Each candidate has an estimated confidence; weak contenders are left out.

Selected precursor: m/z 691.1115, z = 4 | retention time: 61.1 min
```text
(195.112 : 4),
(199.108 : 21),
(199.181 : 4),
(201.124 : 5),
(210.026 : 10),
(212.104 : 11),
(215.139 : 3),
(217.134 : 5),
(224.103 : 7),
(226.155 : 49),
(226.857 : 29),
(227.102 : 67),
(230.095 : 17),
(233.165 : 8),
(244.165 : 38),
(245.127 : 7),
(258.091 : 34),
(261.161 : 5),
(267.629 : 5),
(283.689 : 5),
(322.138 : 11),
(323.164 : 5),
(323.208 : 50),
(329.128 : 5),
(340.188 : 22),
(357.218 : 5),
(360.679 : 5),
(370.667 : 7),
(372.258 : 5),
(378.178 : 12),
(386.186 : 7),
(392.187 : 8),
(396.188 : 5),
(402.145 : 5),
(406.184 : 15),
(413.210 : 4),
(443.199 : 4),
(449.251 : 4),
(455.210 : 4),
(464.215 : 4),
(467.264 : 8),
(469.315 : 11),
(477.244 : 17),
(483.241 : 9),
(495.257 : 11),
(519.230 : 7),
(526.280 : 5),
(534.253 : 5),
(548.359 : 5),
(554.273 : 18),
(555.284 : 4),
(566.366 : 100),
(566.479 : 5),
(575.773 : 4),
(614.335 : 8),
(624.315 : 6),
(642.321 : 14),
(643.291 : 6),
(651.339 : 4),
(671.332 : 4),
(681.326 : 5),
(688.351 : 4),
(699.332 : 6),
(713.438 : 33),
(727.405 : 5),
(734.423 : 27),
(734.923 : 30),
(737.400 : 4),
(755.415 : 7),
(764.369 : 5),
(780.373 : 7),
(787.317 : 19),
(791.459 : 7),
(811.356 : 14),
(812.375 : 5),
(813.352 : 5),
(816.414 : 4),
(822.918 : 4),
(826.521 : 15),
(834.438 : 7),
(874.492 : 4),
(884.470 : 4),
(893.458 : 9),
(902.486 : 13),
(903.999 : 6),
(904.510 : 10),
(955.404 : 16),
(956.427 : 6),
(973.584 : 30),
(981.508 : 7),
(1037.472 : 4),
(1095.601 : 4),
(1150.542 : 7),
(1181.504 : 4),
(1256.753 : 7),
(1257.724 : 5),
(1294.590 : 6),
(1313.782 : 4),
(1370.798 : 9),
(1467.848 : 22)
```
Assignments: y2 +PK = 244.17; y3 +K = 372.26; y4 +P = 469.32; y5 +P = 566.37; y5 2+ = 283.69; y6 +F = 713.44; y6 2+ = 357.22; y7 +I = 826.52; y8 +F = 973.58; y11 +PSV = 1256.75; y12 +G = 1313.78; y13 +G = 1370.80; y14 +P = 1467.85; y14 2+ = 734.42; y17 2+ +PEL = 904.00; b4 = 402.15; b7 +PKC(+57.02) = 787.32; b9 +PA = 955.40; b11 +PE = 1181.50; b12 +L = 1294.59; y2-H2O = 226.16; b3-H2O = 224.10; internal PGG = 212.10; internal PPK = 323.21; internal C(+57.02)PA = 329.13; internal PEL = 340.19; internal C(+57.02)PK = 386.19; internal PGGPS = 396.19; internal PC(+57.02)PK = 483.24; internal PGGPSV = 495.26; internal PKC(+57.02)PA = 554.27; y14 2+ 13C = 734.92
Peptide call: GSPC(+57.02)PKC(+57.02)PAPELPGGPSVFIFPPKPK (prob. 99%)
Elemental formula: C128H197N31O33S2
Error: +1.4 ppm
Protein: Immunoglobulin heavy constant mu (IGHM, H9GZQ9)
Location: 230-255
Neutral mass: 2760.417 Da
Residues whose order the peaks leave open: G1-C4, P5-C7, P8-A9, P10-E11, P16-V18, P25-K26

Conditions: Sampled organism(s): Equus caballus. Plasma lysed in Na2CO3 with inhibitors, sonicated, urea/thiourea denatured, reduced (DTT), alkylated (iodoacetamide), Lys-C/trypsin digested, lipids precipitated with formic acid, desalted; processed in batches of 12; LC-MS/MS on Orbitrap (Exactive Plus / Exploris 480). The sample: health: non-pregnant; time: day 14 post-ovulation. Digestion: trypsin. Fragmentation mode: HCD.